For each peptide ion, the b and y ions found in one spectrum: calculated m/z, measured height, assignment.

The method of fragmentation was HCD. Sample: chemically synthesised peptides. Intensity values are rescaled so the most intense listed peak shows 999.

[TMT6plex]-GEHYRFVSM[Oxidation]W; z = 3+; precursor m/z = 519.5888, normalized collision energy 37
205.097	260 "y1"
277.150	120 "b3^2"
287.192	60 "b1"
352.133	60 "y2"
416.234	519 "b2"
436.732	639 "b5^2"
510.267	320 "b6^2"
553.293	400 "b3"
559.801	519 "b7^2"
603.317	999 "b8^2"
676.835	120 "b9^2"
716.357	80 "b4"

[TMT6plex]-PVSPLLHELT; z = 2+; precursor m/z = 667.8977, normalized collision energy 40
120.066	30 "y1"
233.150	10 "y2"
426.291	210 "b2"
487.305	180 "b7^2"
499.251	50 "y4"
513.323	450 "b3"
551.827	130 "b8^2"
608.369	10 "b9^2"
610.376	30 "b4"
723.460	999 "b5"
836.544	959 "b6"
973.603	10 "b7"

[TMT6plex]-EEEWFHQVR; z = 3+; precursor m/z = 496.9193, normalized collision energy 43
175.119	410 "y1"
270.156	260 "y4^2"
274.187	190 "y2"
343.690	20 "y5^2"
359.213	380 "b1"
402.246	490 "y3"
488.255	709 "b2"
539.305	579 "y4"
617.298	999 "b3"
686.373	230 "y5"
803.377	140 "b4"
872.453	30 "y6"
950.446	30 "b5"

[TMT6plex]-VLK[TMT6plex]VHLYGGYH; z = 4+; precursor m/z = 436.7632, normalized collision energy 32
156.077	380 "y1"
319.140	60 "y2"
329.239	20 "b1"
345.908	240 "b5^3"
355.169	20 "y6^2"
376.162	30 "y3"
383.602	70 "b6^3"
400.294	320 "b3^2"
423.698	30 "y7^2"
433.183	230 "y4"
449.828	999 "b4^2"
456.964	40 "b8^3"
475.971	120 "b9^3"
518.358	799 "b5^2"
574.900	80 "b6^2"
596.246	300 "y5"
684.942	30 "b8^2"
709.330	70 "y6"
713.453	60 "b9^2"

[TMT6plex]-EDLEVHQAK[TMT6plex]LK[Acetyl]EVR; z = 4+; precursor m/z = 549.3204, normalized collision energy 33
175.119	80 "y1"
274.187	310 "y2"
359.213	20 "b1"
403.230	20 "y3"
460.616	490 "y9^3"
474.240	250 "b2"
476.750	190 "b6^2"
493.638	330 "y10^3"
503.621	90 "b9^3"
522.342	120 "y6^2"
536.653	10 "y11^3"
540.780	160 "b7^2"
557.861	639 "y7^2"
573.336	30 "y4"
574.347	170 "y12^3"
576.298	40 "b8^2"
587.324	140 "b3"
598.017	70 "b11^3"
621.890	999 "y8^2"
641.031	240 "b12^3"
674.054	50 "b13^3"
686.420	40 "y5"
690.420	350 "y9^2"
716.366	519 "b4"
739.954	70 "y10^2"
804.475	20 "y11^2"
815.435	310 "b5"
952.494	20 "b6"